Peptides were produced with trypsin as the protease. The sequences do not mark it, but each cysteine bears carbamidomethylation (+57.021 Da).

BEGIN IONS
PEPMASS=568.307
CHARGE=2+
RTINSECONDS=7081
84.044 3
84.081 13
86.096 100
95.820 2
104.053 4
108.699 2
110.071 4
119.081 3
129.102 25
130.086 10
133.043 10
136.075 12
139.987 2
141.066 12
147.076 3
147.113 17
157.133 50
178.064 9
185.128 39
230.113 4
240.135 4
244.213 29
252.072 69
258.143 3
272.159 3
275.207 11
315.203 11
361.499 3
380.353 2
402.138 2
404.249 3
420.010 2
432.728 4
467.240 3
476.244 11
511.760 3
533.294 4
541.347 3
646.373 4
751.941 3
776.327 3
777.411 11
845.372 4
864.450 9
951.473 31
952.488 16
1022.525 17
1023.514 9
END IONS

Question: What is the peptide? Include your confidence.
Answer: IASSMLEEKK (0.99)

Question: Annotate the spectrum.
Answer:
- imm. E-H2O, 84.044
- imm. K-NH3, 84.081
- imm. L/I, 86.096
- imm. M, 104.053
- y1-H2O, 129.102
- y1-NH3, 130.086
- y1, 147.113
- a2, 157.133
- b2, 185.128
- EK-H2O internal, 240.135
- EK internal, 258.143
- b3, 272.159
- y2, 275.207
- y3, 404.249
- y7 2+, 432.728
- y8-H2O 2+, 467.240
- y8 2+, 476.244
- y9 2+, 511.760
- y4, 533.294
- y5, 646.373
- y6, 777.411
- y7, 864.450
- y8, 951.473
- y9, 1022.525